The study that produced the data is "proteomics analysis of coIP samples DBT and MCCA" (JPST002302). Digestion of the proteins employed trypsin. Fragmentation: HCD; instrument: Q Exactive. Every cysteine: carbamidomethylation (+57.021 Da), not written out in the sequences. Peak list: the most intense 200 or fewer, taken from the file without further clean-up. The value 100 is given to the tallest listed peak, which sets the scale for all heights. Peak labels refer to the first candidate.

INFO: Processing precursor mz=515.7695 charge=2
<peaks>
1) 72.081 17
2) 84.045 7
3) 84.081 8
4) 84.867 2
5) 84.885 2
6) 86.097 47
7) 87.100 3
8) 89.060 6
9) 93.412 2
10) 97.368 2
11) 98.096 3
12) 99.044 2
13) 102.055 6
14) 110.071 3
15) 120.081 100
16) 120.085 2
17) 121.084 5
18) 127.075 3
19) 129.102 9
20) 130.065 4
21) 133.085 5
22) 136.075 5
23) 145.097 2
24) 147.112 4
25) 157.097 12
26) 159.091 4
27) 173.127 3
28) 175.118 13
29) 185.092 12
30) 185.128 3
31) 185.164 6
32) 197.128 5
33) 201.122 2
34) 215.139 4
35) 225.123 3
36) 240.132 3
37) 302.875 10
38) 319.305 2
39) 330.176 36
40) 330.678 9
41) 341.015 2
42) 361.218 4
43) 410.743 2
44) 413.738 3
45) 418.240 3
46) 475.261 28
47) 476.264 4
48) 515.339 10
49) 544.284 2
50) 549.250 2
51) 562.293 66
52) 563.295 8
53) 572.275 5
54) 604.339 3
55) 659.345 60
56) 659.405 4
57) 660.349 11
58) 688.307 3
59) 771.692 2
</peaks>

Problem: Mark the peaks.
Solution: 175.118 -> y1 +R | 361.218 -> y3 +SV | 418.240 -> y4 +G | 475.261 -> y5 +G | 562.293 -> y6 +S | 659.345 -> y7 +P | 330.176 -> y7^2 | 225.123 -> b2 +(pyro)-QL | 544.284 -> y6-H2O | 84.045 -> a1 | 197.128 -> a2 | 157.097 -> internal PS-CO | 185.092 -> internal PS | 72.081 -> immonium V | 86.097 -> immonium L/I | 120.081 -> immonium F | 87.100 -> immonium L/I iso1 | 121.084 -> immonium F iso1 | 330.678 -> y7^2 iso1 | 476.264 -> y5 iso1 | 563.295 -> y6 iso1 | 660.349 -> y7 iso1

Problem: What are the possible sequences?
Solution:
- (pyro)-QLFPSGGSVR (confident, 99%)